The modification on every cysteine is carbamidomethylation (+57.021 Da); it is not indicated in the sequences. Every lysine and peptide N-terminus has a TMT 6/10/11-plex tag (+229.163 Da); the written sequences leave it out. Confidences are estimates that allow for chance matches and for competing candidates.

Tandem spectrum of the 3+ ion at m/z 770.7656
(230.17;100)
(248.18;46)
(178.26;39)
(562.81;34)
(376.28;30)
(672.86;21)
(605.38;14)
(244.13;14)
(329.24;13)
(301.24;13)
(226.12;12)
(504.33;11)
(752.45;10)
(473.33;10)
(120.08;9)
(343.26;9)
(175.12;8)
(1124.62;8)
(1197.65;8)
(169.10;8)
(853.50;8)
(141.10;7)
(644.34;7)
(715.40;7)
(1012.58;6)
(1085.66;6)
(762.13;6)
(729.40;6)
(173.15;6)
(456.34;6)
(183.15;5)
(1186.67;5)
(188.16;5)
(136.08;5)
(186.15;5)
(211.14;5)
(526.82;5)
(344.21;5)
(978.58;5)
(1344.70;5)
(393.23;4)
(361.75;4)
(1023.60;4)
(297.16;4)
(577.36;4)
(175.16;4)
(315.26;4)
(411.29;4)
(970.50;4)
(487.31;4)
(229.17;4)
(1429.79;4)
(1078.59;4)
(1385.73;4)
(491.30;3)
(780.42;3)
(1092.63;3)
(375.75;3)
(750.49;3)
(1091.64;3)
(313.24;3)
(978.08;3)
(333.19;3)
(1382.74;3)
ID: YKVCDYGLTFTQK
Certainty: 0.99
Mass error: +2.2 ppm
Explained intensity: 47%
Bonds covered: 10 of 12
Order not shown by the fragments: V3-D5
What each peak is: 376.28 is y1 | 504.33 is y2 | 605.38 is y3 | 752.45 is y4 | 853.50 is y5 | 1023.60 is y7 | 1186.67 is y8 | 393.23 is b1 | 750.49 is b2 | 375.75 is b2²⁺ | 1124.62 is b5 | 562.81 is b5²⁺ | 644.34 is b6²⁺ | 1344.70 is b7 | 672.86 is b7²⁺ | 729.40 is b8²⁺ | 487.31 is y2-NH3 | 120.08 is immonium F | 136.08 is immonium Y | 230.17 is whole tag

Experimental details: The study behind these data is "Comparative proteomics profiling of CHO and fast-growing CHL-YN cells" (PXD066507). Sample: Cricetulus griseus. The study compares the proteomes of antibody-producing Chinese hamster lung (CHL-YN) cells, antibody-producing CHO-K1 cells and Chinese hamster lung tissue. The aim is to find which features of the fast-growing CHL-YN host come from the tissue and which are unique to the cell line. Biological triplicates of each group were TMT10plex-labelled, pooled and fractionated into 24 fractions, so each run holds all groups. Recorded for this sample: tmt channels: CHO-K1-IgG cells, CHL-YN-IgG cells, lung tissue (triplicates); fraction: 24. Proteins were subjected to digestion with trypsin. Instrument and fragmentation method: Orbitrap Fusion Lumos, HCD.